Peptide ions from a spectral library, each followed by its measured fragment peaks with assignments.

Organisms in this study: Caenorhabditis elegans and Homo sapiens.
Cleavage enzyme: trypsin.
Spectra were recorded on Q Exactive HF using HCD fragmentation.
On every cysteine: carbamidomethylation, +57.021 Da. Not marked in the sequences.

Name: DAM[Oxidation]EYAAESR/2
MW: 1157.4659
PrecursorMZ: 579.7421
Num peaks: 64
84.045 15 Imm-E-H2O
84.081 27
86.097 46
87.080 9
88.040 7 a1
101.072 14
102.055 21 Imm-E
104.053 20 Imm-M
110.072 100
111.055 7
112.087 7 Imm-R-NH3
116.071 6
120.081 19
128.082 7
129.102 30
130.087 19
136.076 17 Imm-Y
138.066 8
143.082 7
147.113 25
152.071 8
155.082 8
157.134 11
158.093 11 y1-NH3
159.077 24 a2
159.100 10
169.134 7
173.092 8
175.119 71 y1
185.092 9
187.072 23 b2
187.144 15
189.086 7
199.108 9
201.124 9
213.033 23
213.087 12
221.103 9
227.103 13
233.132 16
239.114 22
249.097 13
262.151 32 y2
267.109 36
270.109 8 b3-CH4SO
277.084 12
320.134 9
334.105 14 b3
359.194 8
391.194 8 y3
454.710 6
462.232 18 y4
463.150 7 b4
473.216 10
533.268 47 y5
547.250 8
547.749 10
696.333 33 y6
712.334 10
733.353 9
825.377 31 y7
827.381 11
945.426 8
956.436 7
Probability: 99%